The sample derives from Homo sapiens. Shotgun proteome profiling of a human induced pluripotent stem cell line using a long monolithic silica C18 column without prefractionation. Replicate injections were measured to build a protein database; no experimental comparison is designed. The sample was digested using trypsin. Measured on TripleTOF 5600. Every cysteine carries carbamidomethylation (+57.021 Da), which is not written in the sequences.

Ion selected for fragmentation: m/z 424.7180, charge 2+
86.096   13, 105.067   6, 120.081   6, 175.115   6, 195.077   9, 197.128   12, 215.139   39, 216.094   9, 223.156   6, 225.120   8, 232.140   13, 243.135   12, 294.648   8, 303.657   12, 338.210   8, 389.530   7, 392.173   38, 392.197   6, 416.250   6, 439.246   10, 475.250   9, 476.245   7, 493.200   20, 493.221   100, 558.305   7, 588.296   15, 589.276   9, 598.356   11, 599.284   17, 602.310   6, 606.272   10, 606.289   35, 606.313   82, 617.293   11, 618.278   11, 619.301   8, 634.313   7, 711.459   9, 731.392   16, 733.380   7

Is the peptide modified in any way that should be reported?
No, there is none to report.

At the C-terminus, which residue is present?
The residue is arginine (R).

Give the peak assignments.
ion	m/z
y2 +GR	232.140
y3 +C	392.173
y4 +T	493.221
y5 +L	606.313
y5^2	303.657
b2 +EI	243.135
b5 +LTC	617.293
y5-18	588.296
y5-17	589.276
y5-18^2	294.648
b3-18	338.210
b5-18	599.284
a2	215.139
Imm-L/I	86.096

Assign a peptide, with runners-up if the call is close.
EILTCGR, 95%

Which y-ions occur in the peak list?
y2, y3, y4 and y5.

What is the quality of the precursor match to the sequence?
The theoretical m/z is 424.7184, which gives an error of -0.9 ppm.

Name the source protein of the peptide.
Retinoblastoma-binding protein 5 (RBBP5, Q15291), residues 229 to 235.